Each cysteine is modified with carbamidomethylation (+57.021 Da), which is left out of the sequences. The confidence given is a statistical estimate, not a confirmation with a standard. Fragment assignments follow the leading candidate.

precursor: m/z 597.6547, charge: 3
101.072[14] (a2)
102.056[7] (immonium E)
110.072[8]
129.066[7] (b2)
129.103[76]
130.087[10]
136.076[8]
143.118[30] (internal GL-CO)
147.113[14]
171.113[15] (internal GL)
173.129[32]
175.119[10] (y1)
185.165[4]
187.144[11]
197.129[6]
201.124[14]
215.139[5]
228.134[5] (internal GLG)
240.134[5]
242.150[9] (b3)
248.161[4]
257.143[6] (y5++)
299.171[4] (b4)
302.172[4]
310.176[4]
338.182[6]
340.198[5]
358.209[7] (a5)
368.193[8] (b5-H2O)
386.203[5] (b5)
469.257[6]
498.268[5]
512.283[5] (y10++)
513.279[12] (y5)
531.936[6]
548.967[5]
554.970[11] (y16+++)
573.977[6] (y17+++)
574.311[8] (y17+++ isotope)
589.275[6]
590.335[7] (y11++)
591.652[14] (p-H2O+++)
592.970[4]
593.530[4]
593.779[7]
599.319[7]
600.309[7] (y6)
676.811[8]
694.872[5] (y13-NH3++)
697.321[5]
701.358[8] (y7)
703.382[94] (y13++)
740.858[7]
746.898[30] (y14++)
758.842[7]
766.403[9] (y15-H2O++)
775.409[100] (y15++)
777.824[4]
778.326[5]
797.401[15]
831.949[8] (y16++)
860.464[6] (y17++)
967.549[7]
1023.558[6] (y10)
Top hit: AGLGSPERPPKTSPGSPR, probability 99%
Formula: C76H127N25O25; Matched intensity: 59%; Backbone bonds with an ion: 11 of 17; Taxon: Homo sapiens; Residues whose order the peaks leave open: P6-E7, P9-K11, P14-P17

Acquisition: The sample material stems from Homo sapiens. The sample: strain: K562; material: cytoplasmic fraction; extract: total protein; method: nanoLC-MS/MS Q Exactive Plus, data-dependent. The proteins were cleaved with trypsin. The fragments were produced by HCD.